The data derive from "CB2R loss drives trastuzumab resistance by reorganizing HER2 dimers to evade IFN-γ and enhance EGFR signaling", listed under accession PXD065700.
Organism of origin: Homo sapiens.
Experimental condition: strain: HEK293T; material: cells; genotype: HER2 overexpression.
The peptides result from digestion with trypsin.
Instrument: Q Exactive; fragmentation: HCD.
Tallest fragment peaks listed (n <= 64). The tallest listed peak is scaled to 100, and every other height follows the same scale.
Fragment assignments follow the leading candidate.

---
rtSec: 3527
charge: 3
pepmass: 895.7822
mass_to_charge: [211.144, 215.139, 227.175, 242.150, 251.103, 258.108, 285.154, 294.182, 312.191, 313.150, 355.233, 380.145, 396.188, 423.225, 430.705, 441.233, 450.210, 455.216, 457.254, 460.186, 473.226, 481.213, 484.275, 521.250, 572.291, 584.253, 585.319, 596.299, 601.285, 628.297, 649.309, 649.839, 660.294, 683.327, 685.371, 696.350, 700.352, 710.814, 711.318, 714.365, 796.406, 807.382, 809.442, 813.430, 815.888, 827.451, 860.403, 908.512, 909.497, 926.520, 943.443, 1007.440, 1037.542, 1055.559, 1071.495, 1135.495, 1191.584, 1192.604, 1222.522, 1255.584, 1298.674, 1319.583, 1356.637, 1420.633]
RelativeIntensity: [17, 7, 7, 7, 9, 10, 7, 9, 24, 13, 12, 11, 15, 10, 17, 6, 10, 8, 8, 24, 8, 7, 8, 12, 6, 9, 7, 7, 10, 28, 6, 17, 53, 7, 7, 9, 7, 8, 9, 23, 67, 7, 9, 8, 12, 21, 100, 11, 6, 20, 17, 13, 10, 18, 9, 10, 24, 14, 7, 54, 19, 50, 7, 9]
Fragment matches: 450.210: y3 +QM[Oxidation]R, 521.250: y4 +A, 649.309: y5 +Q, 860.403: y7 +PN, 430.705: y7(2+), 1007.440: y8 +M[Oxidation], 1135.495: y10 +GA, 1222.522: y11 +S, 1319.583: y12 +P, 660.294: y12(2+), 1420.633: y13 +T, 710.814: y13(2+), 815.888: y15(2+) +PL, 227.175: b2 +LL, 355.233: b3 +Q, 484.275: b4 +E, 585.319: b5 +T, 714.365: b6 +E, 827.451: b7 +L, 926.520: b8 +V, 1055.559: b9 +E, 457.254: y4-64, 796.406: y7-64, 943.443: y8-64, 1071.495: y10-64, 1255.584: y12-64, 628.297: y12-64(2+), 1356.637: y13-64, 807.382: y15-17(2+), 696.350: b6-18, 809.442: b7-18, 908.512: b8-18, 909.497: b8-17, 1037.542: b9-18, 211.144: internal-PL, 215.139: internal-LT, 242.150: internal-LQ, 258.108: internal-QE, 294.182: internal-PLT-18, 312.191: internal-PLT, 313.150: internal-PSGA, 441.233: internal-EPLT, 460.186: internal-PSGAM[Oxidation], 473.226: internal-ETEL, 711.318: y13(2+)+i
Assignment: LLQETELVEPLTPSGAM[Oxidation]PNQAQM[Oxidation]R [99%]
Calculated monoisotopic mass: 2684.3150 Da
Precursor mass error: +3.7 ppm
Share of listed intensity explained: 80%
Protein's organism: Homo sapiens
Measured neutral mass: 2684.325 Da